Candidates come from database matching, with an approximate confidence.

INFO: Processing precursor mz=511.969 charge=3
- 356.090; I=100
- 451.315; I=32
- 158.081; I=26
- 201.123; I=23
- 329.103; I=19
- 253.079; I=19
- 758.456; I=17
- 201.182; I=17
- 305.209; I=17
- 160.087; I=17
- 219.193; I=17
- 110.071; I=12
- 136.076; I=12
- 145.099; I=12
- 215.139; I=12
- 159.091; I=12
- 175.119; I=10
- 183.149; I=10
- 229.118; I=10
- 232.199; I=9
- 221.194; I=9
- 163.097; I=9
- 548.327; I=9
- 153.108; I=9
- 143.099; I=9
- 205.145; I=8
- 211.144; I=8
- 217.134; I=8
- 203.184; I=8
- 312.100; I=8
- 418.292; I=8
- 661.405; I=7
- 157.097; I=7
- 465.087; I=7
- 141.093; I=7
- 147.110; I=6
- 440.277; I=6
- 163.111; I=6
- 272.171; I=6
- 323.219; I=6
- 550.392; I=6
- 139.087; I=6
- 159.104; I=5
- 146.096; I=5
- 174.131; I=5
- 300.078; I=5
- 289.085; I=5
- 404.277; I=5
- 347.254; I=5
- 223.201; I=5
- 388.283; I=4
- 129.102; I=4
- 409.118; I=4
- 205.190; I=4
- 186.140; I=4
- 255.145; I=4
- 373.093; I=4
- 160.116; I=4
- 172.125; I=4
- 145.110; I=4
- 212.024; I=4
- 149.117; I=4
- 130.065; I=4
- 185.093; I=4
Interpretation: DLDK[iTRAQ8plex]PLLYPR
Posterior probability: 0.85
Competing matches: other (0.15)
Formula: C64[13C]7H116N17[15N]O19; Calculated monoisotopic mass: 1532.8869 Da; Intensity explained: 14%; Bonds covered: 5 of 9; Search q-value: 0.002; Protein: Gelsolin (C7M84_011321, A0A3R7MUZ7); Residues: 616-625; Stretches of unproven order: D1-L2, D3-K4, L6-Y8
Peaks accounted for:
- 356.090; I=100 unknown
- 451.315; I=32 unknown
- 158.081; I=26 unknown
- 201.123; I=23 a2
- 329.103; I=19 unknown
- 253.079; I=19 unknown
- 758.456; I=17 y6
- 201.182; I=17 unknown
- 305.209; I=17 unknown
- 160.087; I=17 unknown
- 219.193; I=17 unknown
- 110.071; I=12 unknown
- 136.076; I=12 Y immonium
- 145.099; I=12 unknown
- 215.139; I=12 unknown
- 159.091; I=12 unknown
- 175.119; I=10 y1
- 183.149; I=10 unknown
- 229.118; I=10 b2
- 232.199; I=9 unknown
- 221.194; I=9 unknown
- 163.097; I=9 unknown
- 548.327; I=9 unknown
- 153.108; I=9 unknown
- 143.099; I=9 unknown
- 205.145; I=8 unknown
- 211.144; I=8 unknown
- 217.134; I=8 unknown
- 203.184; I=8 unknown
- 312.100; I=8 unknown
- 418.292; I=8 unknown
- 661.405; I=7 y5
- 157.097; I=7 unknown
- 465.087; I=7 unknown
- 141.093; I=7 unknown
- 147.110; I=6 unknown
- 440.277; I=6 unknown
- 163.111; I=6 unknown
- 272.171; I=6 y2
- 323.219; I=6 unknown
- 550.392; I=6 unknown
- 139.087; I=6 unknown
- 159.104; I=5 unknown
- 146.096; I=5 unknown
- 174.131; I=5 unknown
- 300.078; I=5 unknown
- 289.085; I=5 unknown
- 404.277; I=5 unknown
- 347.254; I=5 unknown
- 223.201; I=5 unknown
- 388.283; I=4 unknown
- 129.102; I=4 unknown
- 409.118; I=4 unknown
- 205.190; I=4 unknown
- 186.140; I=4 unknown
- 255.145; I=4 y2-17
- 373.093; I=4 unknown
- 160.116; I=4 unknown
- 172.125; I=4 unknown
- 145.110; I=4 unknown
- 212.024; I=4 unknown
- 149.117; I=4 unknown
- 130.065; I=4 unknown
- 185.093; I=4 unknown

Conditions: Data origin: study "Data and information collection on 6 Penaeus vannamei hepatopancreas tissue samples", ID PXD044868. The material is from Penaeus vannamei. Conditions of this sample: material: hepatopancreas; treatment: white spot syndrome virus infection; time: 12 h post infection. Enzyme: trypsin. MS used: Q Exactive HF.